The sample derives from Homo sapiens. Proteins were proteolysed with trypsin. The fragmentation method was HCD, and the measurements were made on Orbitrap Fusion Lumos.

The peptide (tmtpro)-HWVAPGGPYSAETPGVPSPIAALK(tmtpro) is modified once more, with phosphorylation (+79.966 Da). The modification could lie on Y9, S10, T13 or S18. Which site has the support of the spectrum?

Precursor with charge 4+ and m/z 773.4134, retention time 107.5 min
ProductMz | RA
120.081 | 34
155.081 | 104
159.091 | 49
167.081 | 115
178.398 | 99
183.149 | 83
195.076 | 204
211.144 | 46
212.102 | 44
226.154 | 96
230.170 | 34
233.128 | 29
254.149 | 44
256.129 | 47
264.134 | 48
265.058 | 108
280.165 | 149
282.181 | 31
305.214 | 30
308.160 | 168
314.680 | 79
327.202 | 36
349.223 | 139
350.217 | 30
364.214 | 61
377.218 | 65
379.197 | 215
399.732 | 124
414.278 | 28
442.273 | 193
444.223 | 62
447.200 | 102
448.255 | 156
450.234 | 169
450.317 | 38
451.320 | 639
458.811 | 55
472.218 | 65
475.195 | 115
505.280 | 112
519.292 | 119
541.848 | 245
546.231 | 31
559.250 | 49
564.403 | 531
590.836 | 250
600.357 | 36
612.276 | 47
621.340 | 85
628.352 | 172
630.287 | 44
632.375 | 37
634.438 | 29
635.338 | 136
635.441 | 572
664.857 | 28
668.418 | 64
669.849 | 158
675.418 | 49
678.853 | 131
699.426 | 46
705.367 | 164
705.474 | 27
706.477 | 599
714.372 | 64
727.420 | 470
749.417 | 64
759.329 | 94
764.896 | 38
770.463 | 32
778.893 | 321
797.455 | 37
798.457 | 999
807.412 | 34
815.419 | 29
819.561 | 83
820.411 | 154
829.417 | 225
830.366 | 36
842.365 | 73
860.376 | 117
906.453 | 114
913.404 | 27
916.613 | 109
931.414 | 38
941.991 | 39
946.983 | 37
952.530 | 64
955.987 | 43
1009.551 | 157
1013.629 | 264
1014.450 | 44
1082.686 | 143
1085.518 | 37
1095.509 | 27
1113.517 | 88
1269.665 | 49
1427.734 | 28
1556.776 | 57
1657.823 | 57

The ions y8^2 at 590.836, b13^2 at 829.417 and b15^2 at 906.453 fit S18 and not T13. It is S18, and not S10, that fits y8^2 at 590.836, b12^2 at 778.893 and b13^2 at 829.417. There is a fit between y8^2 at 590.836, b12^2 at 778.893 and b13^2 at 829.417 and S18, and none between y8^2 at 590.836, b12^2 at 778.893 and b13^2 at 829.417 and Y9. The modified site is S18, giving (tmtpro)-HWVAPGGPYSAETPGVPS(ph)PIAALK(tmtpro).

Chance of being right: 99%
Ions assigned: int(PG) 155.081, immonium W 159.091, int(PI-28) 183.149, int(PI) 211.144, int(PGG) 212.102, int(PGV) 254.149, int(TPG) 256.129, int(PS(ph)) 265.058, int(PIA) 282.181, whole tag 305.214, b2^2 314.680, b3^2 364.214, b4^2 399.732, a1 414.278, b1 442.273, b5^2 448.255, y1 451.320, y6^2 458.811, int(PGGPY) 472.218, int(PS(ph)PI) 475.195, b7^2 505.280, y8-98^2 541.848, int(PS(ph)PIA) 546.231, int(PGGPYS) 559.250, y2 564.403, y8^2 590.836, a2 600.357, b2 628.352, b9^2 635.338, y3 635.441, y11-98^2 668.418, b10-18^2 669.849, b10^2 678.853, a3 699.426, b11-18^2 705.367, y4 706.477, b11^2 714.372, b3 727.420, a4 770.463, b12^2 778.893, b4 798.457, y5 819.561, b13-18^2 820.411, b13^2 829.417, b15^2 906.453, y6 916.613, b16-18^2 946.983, b6 952.530, b16^2 955.987, b7 1009.551, y8-98 1082.686, b9 1269.665, b11 1427.734, b12 1556.776, b13 1657.823